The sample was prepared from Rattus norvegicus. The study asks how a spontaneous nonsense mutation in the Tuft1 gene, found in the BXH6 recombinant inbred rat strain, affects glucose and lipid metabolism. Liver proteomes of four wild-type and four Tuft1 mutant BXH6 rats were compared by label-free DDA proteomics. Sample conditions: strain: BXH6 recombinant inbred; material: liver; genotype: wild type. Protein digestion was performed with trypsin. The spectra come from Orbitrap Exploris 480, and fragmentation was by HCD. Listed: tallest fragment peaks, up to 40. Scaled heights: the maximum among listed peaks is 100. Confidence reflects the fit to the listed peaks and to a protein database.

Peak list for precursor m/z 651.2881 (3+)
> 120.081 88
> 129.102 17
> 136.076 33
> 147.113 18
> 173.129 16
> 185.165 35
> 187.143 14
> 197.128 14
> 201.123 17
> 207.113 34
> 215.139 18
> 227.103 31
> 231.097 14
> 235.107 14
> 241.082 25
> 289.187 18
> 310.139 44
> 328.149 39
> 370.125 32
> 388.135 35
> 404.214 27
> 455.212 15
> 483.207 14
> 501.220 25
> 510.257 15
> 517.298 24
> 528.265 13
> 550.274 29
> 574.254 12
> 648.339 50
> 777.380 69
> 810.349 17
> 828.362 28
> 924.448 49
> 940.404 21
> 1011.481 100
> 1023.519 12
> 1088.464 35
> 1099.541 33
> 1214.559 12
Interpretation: LSGC[Methylthio]EAMDPESLVHC[Methylthio]LR (90%)
Chemical formula: C78H130N22O26S5
Theoretical neutral mass: 1950.8130 Da
Matched intensity: 10%
Bond coverage: 4 of 16
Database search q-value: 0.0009
Source protein: Carboxylic ester hydrolase (Ces2g, A6IYL4)
Protein's organism: Rattus norvegicus
Peak labels:
mz,ion
173.13,a2
201.12,b2
550.27,y9^2
574.25,y4
1099.54,y9
1214.56,y10